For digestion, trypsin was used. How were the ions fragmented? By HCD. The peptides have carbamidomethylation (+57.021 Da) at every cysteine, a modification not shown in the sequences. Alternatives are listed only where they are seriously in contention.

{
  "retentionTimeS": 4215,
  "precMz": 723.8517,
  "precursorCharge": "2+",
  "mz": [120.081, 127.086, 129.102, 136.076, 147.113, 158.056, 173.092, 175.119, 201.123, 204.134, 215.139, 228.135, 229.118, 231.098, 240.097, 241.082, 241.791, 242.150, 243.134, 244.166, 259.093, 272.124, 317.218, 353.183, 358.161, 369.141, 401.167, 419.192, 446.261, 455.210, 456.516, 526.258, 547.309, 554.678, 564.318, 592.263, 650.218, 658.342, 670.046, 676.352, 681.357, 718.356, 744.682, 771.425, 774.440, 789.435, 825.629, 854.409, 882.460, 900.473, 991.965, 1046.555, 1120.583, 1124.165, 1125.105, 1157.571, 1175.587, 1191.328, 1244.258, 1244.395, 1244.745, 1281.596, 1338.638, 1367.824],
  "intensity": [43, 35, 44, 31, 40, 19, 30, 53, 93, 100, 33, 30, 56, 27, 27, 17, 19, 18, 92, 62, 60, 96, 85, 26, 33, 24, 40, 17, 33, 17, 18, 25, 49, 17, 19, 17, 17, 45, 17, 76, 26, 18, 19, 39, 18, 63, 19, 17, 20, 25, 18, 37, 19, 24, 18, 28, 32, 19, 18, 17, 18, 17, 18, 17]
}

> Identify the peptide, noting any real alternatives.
{"[Carbamyl]-DLEEQIETELGK": "99%"}

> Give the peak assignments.
y2: 204.134
b2: 272.124
y3: 317.218
y6: 676.352
y7: 789.435
y5: 547.309
y6-H2O: 658.342
y1-H2O: 129.102
b3: 401.167
y1: 147.113
y7-H2O: 771.425
y4: 446.261
y10: 1175.587
y10-H2O: 1157.571
y8-NH3: 900.473

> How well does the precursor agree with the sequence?
The computed m/z is 723.8516; the error is therefore +0.2 ppm.

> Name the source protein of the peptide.
Coiled-coil domain-containing protein 22 (CCDC22, O60826), residues 586 to 597.

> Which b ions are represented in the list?
b2 and b3.